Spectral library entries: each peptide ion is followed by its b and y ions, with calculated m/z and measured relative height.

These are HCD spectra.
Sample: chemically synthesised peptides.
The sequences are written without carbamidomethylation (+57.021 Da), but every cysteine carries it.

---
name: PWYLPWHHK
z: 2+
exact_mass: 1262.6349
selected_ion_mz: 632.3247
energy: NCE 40
m_z: [147.113, 284.139, 284.172, 421.231, 447.203, 559.272, 560.287, 704.363, 817.447, 980.510, 1166.589]
rel_int: [24, 100, 33, 21, 26, 2, 3, 34, 8, 8, 3]
assignment: ["y1", "b2", "y2", "y3", "b3", "b8 2+", "b4", "y5", "y6", "y7", "y8"]

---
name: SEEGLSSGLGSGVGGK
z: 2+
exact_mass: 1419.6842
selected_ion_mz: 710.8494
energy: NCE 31
m_z: [147.113, 204.134, 217.082, 261.156, 346.124, 360.224, 403.146, 417.246, 453.238, 504.278, 509.780, 516.230, 561.299, 602.812, 603.262, 674.383, 690.294, 731.405, 747.316, 818.437, 860.400, 905.469, 1018.553, 1075.574, 1160.543, 1204.617]
rel_int: [2, 4, 45, 24, 11, 5, 19, 10, 1, 8, 1, 7, 36, 2, 3, 11, 1, 35, 1, 47, 1, 100, 12, 31, 1, 13]
assignment: ["y1", "y2", "b2", "y3", "b3", "y4", "b4", "y5", "y11 2+", "y6", "y12 2+", "b5", "y7", "y14 2+", "b6", "y8", "b7", "y9", "b8", "y10", "b9", "y11", "y12", "y13", "b13", "y14"]

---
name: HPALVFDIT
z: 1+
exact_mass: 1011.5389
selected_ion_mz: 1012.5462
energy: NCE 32
m_z: [233.150, 235.119, 306.156, 419.240, 518.309, 665.377, 780.404, 875.487, 893.488]
rel_int: [5, 100, 24, 41, 35, 13, 33, 27, 21]
assignment: ["y2", "b2", "b3", "b4", "b5", "b6", "b7", "y8", "b8"]

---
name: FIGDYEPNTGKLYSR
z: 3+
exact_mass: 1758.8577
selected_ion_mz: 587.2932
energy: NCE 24
m_z: [175.119, 261.160, 318.181, 425.214, 433.208, 518.283, 582.804, 596.271, 664.336, 721.849, 723.415, 725.314, 750.360, 806.902, 824.462, 938.505, 1035.558, 1164.601]
rel_int: [1, 11, 1, 1, 1, 9, 3, 1, 8, 4, 1, 1, 100, 5, 1, 1, 3, 1]
assignment: ["y1", "b2", "b3", "y3", "b4", "y9 2+", "y10 2+", "b5", "y11 2+", "y12 2+", "y6", "b6", "y13 2+", "y14 2+", "y7", "y8", "y9", "y10"]

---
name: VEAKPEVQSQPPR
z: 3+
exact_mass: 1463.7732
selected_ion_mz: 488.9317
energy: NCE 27
m_z: [175.119, 185.116, 229.118, 272.172, 292.661, 300.155, 327.676, 356.690, 369.224, 377.211, 406.225, 428.250, 441.240, 484.756, 497.283, 519.272, 525.303, 548.785, 583.320, 584.315, 618.838, 654.346, 683.360, 712.374, 753.414, 811.442, 881.473, 940.485, 968.505, 1037.537, 1096.563]
rel_int: [8, 10, 50, 6, 2, 5, 2, 3, 100, 7, 1, 3, 15, 7, 20, 51, 5, 1, 14, 82, 78, 18, 62, 20, 27, 5, 8, 2, 4, 31, 1]
assignment: ["y1", "y3 2+", "b2", "y2", "y5 2+", "b3", "b6 2+", "y6 2+", "y3", "b7 2+", "y7 2+", "b4", "b8 2+", "b9 2+", "y4", "y9 2+", "b5", "b10 2+", "y10 2+", "y5", "y11 2+", "b6", "y12 2+", "y6", "b7", "y7", "b8", "y8", "b9", "y9", "b10"]

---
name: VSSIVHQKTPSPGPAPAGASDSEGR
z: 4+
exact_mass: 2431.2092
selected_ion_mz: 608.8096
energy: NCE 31
m_z: [175.119, 181.095, 187.108, 232.140, 274.140, 325.641, 361.183, 387.224, 389.670, 440.242, 448.215, 472.593, 473.715, 486.292, 490.780, 496.272, 528.623, 552.302, 557.760, 563.242, 582.822, 623.351, 623.999, 631.349, 634.797, 649.649, 650.274, 659.859, 708.386, 721.311, 734.366, 743.904, 749.377, 751.410, 778.333, 827.949, 849.370, 856.460, 879.505, 891.979, 935.495, 946.422, 980.552, 1017.460, 1164.637]
rel_int: [2, 1, 8, 12, 1, 5, 7, 5, 1, 2, 42, 3, 46, 3, 2, 10, 4, 2, 1, 37, 2, 6, 1, 1, 3, 1, 64, 29, 2, 12, 1, 100, 2, 5, 50, 10, 24, 40, 2, 10, 1, 22, 2, 2, 3]
assignment: ["y1", "y3 2+", "b2", "y2", "b3", "y6 2+", "y3", "b4", "y8 2+", "b13 3+", "y4", "b14 3+", "y10 2+", "b5", "b9 2+", "b15 3+", "b16 3+", "b17 3+", "y12 2+", "y5", "b11 2+", "b6", "b20 3+", "b12 2+", "y14 2+", "y20 3+", "y6", "b13 2+", "b14 2+", "y7", "b23 3+", "b15 2+", "y23 3+", "b7", "y8", "b17 2+", "y9", "b18 2+", "b8", "b19 2+", "b20 2+", "y10", "b9", "y11", "b11"]

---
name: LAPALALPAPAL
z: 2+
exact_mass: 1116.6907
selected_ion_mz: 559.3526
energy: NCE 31
m_z: [132.102, 282.181, 300.192, 353.218, 466.302, 468.282, 537.340, 581.366, 650.424]
rel_int: [9, 27, 100, 33, 32, 21, 32, 23, 11]
assignment: ["y1", "b3", "y3", "b4", "b5", "y5", "b6", "y6", "b7"]